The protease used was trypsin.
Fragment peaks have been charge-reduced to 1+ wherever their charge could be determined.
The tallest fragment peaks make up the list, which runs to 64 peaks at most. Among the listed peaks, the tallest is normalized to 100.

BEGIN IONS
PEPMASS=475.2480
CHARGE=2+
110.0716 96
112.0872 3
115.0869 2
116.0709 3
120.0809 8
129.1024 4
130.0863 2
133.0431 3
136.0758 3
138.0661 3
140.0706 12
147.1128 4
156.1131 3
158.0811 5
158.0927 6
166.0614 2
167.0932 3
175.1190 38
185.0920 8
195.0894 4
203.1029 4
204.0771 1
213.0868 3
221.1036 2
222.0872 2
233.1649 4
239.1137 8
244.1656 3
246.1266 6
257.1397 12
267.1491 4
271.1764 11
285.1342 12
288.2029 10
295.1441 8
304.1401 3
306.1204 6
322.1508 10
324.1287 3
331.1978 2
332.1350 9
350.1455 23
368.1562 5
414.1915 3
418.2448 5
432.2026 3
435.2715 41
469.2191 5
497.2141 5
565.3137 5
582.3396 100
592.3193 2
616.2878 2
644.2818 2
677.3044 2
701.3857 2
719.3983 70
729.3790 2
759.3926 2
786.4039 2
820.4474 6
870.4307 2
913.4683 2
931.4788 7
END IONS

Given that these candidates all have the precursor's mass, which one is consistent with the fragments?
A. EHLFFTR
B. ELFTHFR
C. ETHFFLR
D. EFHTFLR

The answer is C, ETHFFLR. Matched b and y ions by option: 2 for A, 2 for B, 7 for C and 4 for D.

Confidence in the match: 0.99
Peak labels: 175.1190 -> y1, 288.2029 -> y2, 435.2715 -> y3, 582.3396 -> y4, 719.3983 -> y5, 820.4474 -> y6, 368.1562 -> b3, 158.0927 -> y1-NH3, 271.1764 -> y2-NH3, 418.2448 -> y3-NH3, 565.3137 -> y4-NH3, 213.0868 -> b2-H2O, 350.1455 -> b3-H2O, 497.2141 -> b4-H2O, 644.2818 -> b5-H2O, 203.1029 -> a2, 221.1036 -> int TH-H2O, 239.1137 -> int TH, 257.1397 -> int HF-CO, 267.1491 -> int FF-CO, 285.1342 -> int HF, 295.1441 -> int FF, 432.2026 -> int HFF, 110.0716 -> imm. H, 112.0872 -> imm. R-NH3, 120.0809 -> imm. F